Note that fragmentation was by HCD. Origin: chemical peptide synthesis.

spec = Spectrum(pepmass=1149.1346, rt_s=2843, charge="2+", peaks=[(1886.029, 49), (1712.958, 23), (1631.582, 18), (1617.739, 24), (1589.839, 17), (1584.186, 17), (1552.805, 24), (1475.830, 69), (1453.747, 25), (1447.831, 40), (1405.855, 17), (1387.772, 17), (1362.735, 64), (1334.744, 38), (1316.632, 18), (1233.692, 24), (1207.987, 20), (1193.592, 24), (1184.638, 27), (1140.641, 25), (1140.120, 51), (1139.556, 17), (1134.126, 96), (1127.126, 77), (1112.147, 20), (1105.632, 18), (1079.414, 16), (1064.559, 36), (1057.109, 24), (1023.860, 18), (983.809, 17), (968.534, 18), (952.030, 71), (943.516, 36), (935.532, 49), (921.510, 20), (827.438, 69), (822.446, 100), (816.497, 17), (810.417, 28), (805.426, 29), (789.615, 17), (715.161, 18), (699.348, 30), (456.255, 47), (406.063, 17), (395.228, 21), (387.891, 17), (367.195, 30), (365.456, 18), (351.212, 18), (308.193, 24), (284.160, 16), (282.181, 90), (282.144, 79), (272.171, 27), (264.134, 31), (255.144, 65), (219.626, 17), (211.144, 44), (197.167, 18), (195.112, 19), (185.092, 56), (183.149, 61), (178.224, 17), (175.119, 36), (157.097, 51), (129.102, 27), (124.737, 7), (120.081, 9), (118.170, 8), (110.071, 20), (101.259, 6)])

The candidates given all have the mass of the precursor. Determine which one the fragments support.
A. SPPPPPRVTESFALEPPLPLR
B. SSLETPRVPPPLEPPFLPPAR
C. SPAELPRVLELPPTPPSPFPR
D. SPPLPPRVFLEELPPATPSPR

SPPLPPRVFLEELPPATPSPR, labeled D. Matched fragment ions of the b and y series: 5 for A, 4 for B, 5 for C and 16 for D.

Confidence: confident, 99%
Identified fragments: immonium F = 120.081, a2 = 157.097, y1 = 175.119, internal PL-CO = 183.149, b2 = 185.092, internal PP = 195.112, internal PL = 211.144, y2-NH3 = 255.144, b3-H2O = 264.134, y2 = 272.171, b3 = 282.144, internal PPR = 351.212, internal PPAT = 367.195, b4 = 395.228, y4 = 456.255, y8-NH3 = 805.426, y8 = 822.446, b17++ = 921.510, y9 = 935.532, y17-NH3++ = 943.516, y17++ = 952.030, y10 = 1064.559, y20++ = 1105.632, precursor-H2O++ = 1140.120, b11 = 1233.692, a12 = 1334.744, b12 = 1362.735, a13 = 1447.831, y13 = 1453.747, b13 = 1475.830, y17-NH3 = 1886.029